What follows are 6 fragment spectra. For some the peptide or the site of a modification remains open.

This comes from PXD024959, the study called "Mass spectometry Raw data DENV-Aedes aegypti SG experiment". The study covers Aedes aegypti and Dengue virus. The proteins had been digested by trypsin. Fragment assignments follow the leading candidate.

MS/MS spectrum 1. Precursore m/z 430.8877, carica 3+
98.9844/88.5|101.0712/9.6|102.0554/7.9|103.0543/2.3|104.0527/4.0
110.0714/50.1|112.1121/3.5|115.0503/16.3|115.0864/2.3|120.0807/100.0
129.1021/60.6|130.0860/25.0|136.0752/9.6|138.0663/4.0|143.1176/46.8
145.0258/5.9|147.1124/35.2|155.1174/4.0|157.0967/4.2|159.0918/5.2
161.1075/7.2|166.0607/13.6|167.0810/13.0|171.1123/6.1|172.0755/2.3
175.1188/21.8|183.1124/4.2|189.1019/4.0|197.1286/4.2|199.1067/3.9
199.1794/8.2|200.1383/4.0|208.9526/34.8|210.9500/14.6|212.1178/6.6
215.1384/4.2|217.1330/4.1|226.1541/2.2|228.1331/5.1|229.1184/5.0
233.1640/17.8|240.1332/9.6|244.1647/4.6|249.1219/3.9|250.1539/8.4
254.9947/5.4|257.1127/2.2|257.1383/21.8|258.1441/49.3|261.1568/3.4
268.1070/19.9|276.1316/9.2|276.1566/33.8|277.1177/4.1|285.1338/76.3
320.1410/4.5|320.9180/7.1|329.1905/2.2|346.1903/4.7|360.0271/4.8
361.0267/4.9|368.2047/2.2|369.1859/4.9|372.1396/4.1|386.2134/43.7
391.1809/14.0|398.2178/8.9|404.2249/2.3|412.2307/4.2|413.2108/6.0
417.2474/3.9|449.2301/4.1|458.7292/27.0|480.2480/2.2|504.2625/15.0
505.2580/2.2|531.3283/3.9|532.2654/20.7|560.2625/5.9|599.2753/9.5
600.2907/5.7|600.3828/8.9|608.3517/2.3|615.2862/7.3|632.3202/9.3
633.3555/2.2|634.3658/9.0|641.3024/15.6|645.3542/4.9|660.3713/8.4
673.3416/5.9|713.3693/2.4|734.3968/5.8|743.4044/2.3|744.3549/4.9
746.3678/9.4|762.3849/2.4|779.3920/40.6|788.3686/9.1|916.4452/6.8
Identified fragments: 147.1124 y1 +K, 276.1566 y2 +E, 391.1809 y3 +N[Deamidated], 504.2625 y4 +I, 632.3202 y5 +Q, 779.3920 y6 +F, 916.4452 y7 +H, 458.7292 y7 2+, 532.2654 y8 2+ +F, 115.0503 b2 +GG, 228.1331 b3 +I, 129.1021 y1-H2O, 130.0860 y1-NH3, 258.1441 y2-H2O, 615.2862 y5-NH3, 200.1383 a3, 398.2178 int(IFH), 560.2625 int(FHFQ), 101.0712 imm(Q), 102.0554 imm(E), 110.0714 imm(H), 120.0807 imm(F)
Candidate sequences:
1. GGIFHFQIN[Deamidated]EK 99%
Order not shown by the fragments: none

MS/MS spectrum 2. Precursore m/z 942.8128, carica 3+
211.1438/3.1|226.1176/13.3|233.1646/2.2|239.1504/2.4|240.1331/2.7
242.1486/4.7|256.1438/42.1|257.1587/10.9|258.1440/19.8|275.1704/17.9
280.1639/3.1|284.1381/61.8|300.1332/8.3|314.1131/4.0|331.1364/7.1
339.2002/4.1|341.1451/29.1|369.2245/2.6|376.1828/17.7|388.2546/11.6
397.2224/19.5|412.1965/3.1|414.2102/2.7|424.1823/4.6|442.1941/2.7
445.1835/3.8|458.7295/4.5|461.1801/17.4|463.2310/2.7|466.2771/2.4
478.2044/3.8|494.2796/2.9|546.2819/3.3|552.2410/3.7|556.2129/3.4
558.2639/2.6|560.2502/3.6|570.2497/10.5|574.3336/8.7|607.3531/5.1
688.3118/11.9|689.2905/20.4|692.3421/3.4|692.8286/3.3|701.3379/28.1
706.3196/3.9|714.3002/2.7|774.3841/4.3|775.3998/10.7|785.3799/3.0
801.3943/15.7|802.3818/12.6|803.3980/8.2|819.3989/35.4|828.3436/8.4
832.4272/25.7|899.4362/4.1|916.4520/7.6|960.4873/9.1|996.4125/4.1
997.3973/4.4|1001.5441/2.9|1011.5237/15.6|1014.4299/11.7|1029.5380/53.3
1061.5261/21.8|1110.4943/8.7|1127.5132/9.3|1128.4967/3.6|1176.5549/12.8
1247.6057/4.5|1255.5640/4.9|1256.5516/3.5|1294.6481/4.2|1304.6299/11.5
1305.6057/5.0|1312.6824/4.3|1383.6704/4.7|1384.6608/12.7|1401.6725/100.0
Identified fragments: 275.1704 y2 +QK, 388.2546 y3 +I, 574.3336 y4 +W, 775.3998 y6 +SN, 832.4272 y7 +G, 960.4873 y8 +Q, 1061.5261 y9 +T, 1176.5549 y10 +D, 1247.6057 y11 +A, 1304.6299 y12 +G, 1401.6725 y13 +P, 701.3379 y13 2+, 899.4362 y16 2+ +PWL, 331.1364 b2 +QW[Oxidation], 478.2044 b3 +F, 706.3196 b5 +LD, 819.3989 b6 +L, 916.4520 b7 +P, 1029.5380 b8 +L, 1312.6824 b10 +PW, 257.1587 y2-H2O, 258.1440 y2-NH3, 1383.6704 y13-H2O, 1384.6608 y13-NH3, 692.3421 y13-H2O 2+, 692.8286 y13-NH3 2+, 314.1131 b2-NH3, 461.1801 b3-NH3, 688.3118 b5-H2O, 689.2905 b5-NH3, 801.3943 b6-H2O, 802.3818 b6-NH3, 1011.5237 b8-H2O, 1294.6481 b10-H2O, 1001.5441 a8, 211.1438 int(LP), 226.1176 int(PGA), 242.1486 int(IQ), 256.1438 int(PW-CO), 284.1381 int(PW), 339.2002 int(LPGA), 341.1451 int(PGAD), 376.1828 int(FLD), 397.2224 int(LPW), 414.2102 int(NWI), 442.1941 int(PGADT), 445.1835 int(GSNW), 463.2310 int(W[Oxidation]FL), 570.2497 int(PGADTQ)
Candidate sequences:
1. QW[Oxidation]FLDLPLPWLPGADTQGSNWIQK 75%
2. none of these 25%

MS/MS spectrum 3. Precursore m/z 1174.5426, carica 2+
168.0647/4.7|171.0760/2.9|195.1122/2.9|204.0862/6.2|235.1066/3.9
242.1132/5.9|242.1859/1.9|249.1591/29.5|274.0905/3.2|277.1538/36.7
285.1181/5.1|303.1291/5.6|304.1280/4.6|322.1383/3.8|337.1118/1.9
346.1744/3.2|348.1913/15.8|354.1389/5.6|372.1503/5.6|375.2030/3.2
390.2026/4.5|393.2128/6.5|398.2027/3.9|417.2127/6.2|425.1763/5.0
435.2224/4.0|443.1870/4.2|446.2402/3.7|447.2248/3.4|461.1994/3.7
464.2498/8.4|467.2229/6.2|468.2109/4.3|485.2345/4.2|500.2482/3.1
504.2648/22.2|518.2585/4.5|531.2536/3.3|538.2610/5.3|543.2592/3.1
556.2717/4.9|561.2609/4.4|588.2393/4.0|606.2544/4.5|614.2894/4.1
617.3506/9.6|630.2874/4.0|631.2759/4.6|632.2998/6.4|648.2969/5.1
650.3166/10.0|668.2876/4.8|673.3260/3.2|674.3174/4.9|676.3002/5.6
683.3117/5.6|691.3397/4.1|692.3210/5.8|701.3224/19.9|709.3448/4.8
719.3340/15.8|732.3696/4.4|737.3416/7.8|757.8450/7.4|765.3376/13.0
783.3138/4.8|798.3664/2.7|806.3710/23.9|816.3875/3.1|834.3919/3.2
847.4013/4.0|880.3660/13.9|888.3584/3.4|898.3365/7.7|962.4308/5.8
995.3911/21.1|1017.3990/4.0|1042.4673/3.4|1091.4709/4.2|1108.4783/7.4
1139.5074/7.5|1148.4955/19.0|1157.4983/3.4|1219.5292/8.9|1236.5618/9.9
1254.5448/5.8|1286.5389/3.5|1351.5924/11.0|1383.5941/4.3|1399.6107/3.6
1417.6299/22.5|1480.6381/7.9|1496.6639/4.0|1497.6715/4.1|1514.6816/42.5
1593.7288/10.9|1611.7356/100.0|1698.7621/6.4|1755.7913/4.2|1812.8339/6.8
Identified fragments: 504.2648 y4, 617.3506 y5 +L, 732.3696 y6 +D, 1148.4955 y9 +DD[Carbamidomethyl]E, 1219.5292 y10 +A, 1417.6299 y12 +PT, 1514.6816 y13 +P, 757.8450 y13 2+, 1611.7356 y14 +P, 806.3710 y14 2+, 1698.7621 y15 +S, 1755.7913 y16 +G, 277.1538 b2 +LY, 348.1913 b3 +A, 435.2224 b4 +S, 650.3166 b7 +TGG, 737.3416 b8 +S, 834.3919 b9 +P, 1399.6107 y12-H2O, 1496.6639 y13-H2O, 1593.7288 y14-H2O, 417.2127 b4-H2O, 518.2585 b5-H2O, 632.2998 b7-H2O, 719.3340 b8-H2O, 816.3875 b9-H2O, 249.1591 a2, 709.3448 a8, 195.1122 int(PP), 235.1066 int(YA), 242.1132 int(GSP), 242.1859 int(LK), 303.1291 int(STGG), 304.1280 int(YAS-H2O), 322.1383 int(YAS), 393.2128 int(PPPT), 464.2498 int(PPPTA), 1497.6715 y13-H2O 13C
Candidate sequences:
1. LYASTGGSPPPTADD[Carbamidomethyl]EDLKDEL 25%
2. LYASTGGSPPPTAD[Carbamidomethyl]DEDLKDEL 25%
3. LYASTGGSPPPTADDE[Carbamidomethyl]DLKDEL 20%
4. none of these 30%
The fragments leave the site open.

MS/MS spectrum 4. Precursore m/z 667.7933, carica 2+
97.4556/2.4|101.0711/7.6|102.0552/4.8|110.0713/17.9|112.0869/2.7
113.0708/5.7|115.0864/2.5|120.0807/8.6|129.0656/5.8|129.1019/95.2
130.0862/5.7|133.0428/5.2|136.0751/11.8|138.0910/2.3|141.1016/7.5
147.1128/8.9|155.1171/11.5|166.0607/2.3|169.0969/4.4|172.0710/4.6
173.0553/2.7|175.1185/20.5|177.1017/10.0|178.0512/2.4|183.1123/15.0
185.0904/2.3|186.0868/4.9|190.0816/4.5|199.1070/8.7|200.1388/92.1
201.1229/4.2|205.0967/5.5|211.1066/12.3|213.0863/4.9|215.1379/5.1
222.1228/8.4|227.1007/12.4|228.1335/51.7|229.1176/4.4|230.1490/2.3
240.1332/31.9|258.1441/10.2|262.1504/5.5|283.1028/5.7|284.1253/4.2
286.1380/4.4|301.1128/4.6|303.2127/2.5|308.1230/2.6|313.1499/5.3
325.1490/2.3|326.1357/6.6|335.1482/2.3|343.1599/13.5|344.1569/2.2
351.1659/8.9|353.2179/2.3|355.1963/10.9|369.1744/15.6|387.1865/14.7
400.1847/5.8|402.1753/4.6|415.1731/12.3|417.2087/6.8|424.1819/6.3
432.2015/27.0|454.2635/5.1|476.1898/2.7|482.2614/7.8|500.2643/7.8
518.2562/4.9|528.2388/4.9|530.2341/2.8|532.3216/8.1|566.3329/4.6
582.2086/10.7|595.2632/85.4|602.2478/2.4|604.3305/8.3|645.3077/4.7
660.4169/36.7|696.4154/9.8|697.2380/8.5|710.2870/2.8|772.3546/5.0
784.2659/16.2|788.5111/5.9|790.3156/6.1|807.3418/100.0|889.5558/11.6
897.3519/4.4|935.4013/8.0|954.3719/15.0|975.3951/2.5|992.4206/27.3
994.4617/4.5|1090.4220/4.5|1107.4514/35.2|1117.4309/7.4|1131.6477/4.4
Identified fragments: no assignments
Candidate sequences: unassigned

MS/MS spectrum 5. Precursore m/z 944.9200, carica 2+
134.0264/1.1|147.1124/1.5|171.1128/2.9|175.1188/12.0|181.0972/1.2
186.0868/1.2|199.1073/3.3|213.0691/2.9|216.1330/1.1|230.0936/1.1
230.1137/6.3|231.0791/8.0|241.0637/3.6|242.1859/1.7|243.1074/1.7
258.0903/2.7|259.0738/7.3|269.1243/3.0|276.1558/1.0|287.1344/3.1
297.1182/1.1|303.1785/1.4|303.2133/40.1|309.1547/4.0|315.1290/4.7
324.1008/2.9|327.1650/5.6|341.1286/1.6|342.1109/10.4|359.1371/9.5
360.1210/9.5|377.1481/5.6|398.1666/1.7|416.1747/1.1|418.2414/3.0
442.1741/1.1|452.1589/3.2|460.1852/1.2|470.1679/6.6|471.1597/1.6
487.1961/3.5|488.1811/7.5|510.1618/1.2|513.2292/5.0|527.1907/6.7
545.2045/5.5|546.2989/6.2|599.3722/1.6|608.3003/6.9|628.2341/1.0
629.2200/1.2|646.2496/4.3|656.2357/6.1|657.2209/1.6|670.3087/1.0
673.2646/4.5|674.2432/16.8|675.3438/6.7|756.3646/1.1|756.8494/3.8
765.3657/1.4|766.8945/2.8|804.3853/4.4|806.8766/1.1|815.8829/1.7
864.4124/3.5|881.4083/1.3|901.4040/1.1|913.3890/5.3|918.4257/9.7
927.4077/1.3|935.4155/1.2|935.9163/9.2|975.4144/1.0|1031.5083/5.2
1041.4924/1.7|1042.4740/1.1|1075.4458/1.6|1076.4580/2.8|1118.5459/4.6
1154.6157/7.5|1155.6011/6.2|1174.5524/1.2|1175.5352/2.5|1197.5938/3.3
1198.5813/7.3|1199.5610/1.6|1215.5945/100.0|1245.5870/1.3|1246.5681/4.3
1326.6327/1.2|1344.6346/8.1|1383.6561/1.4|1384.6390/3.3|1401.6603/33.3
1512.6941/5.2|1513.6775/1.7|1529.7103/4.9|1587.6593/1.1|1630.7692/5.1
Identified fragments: no assignments
Candidate sequences: not identified

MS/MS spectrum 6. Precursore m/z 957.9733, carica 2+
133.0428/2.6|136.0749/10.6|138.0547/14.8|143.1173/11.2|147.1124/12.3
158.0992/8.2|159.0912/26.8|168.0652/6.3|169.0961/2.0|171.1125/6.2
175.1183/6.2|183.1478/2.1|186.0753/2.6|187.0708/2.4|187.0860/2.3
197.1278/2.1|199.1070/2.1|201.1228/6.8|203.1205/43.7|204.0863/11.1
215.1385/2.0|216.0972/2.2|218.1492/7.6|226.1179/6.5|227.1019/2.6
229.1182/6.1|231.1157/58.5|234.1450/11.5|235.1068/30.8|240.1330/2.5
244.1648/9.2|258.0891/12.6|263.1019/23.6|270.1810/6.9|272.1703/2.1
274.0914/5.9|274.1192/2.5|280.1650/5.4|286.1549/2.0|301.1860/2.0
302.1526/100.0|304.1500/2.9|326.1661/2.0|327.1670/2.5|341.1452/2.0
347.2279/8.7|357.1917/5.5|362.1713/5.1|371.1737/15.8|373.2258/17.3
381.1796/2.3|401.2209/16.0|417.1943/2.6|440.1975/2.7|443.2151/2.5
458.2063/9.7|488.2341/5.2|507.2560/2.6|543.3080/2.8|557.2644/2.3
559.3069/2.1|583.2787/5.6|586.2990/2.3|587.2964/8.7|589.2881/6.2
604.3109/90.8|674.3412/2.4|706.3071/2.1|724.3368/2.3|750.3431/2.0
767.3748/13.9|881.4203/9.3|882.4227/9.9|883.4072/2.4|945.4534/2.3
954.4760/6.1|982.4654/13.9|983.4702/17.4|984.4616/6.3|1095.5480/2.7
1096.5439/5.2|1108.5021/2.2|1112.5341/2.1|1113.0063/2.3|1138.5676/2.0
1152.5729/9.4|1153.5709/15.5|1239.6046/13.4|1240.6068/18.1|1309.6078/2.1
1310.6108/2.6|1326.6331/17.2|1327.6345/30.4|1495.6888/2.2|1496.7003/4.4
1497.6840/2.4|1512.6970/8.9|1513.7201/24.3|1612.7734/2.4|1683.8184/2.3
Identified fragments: 147.1124 y1 +K, 234.1450 y2 +S, 347.2279 y3 +L, 507.2560 y4 +C[Carbamidomethyl], 604.3109 y5 +P, 767.3748 y6 +Y, 881.4203 y7 +N, 982.4654 y8 +T, 1095.5480 y9 +L, 1152.5729 y10 +G, 1239.6046 y11 +S, 1326.6331 y12 +S, 231.1157 b2 +MV, 302.1526 b3 +A, 401.2209 b4 +V, 587.2964 b5 +W, 586.2990 y5-H2O, 750.3431 y6-NH3, 1495.6888 y13-NH3, 203.1205 a2, 373.2258 a4, 559.3069 a5, 143.1173 int(VA-CO), 171.1125 int(VA), 197.1278 int(LT-H2O), 201.1228 int(LS), 215.1385 int(LT), 216.0972 int(TN), 258.0891 int(PC[Carbamidomethyl]), 270.1810 int(VAV), 274.1192 int(WS), 286.1549 int(VW), 357.1917 int(AVW), 371.1737 int(PC[Carbamidomethyl]L), 458.2063 int(PC[Carbamidomethyl]LS), 133.0428 imm(C(cam)), 136.0749 imm(Y), 159.0912 imm(W), 882.4227 y7 13C, 983.4702 y8 13C, 1096.5439 y9 13C, 1153.5709 y10 13C, 1240.6068 y11 13C, 1327.6345 y12 13C, 1496.7003 y13-NH3 13C
Candidate sequences:
1. MVAVWSSGLTNYPC[Carbamidomethyl]LSK selected as M+2 99%
Order not shown by the fragments: M1-V2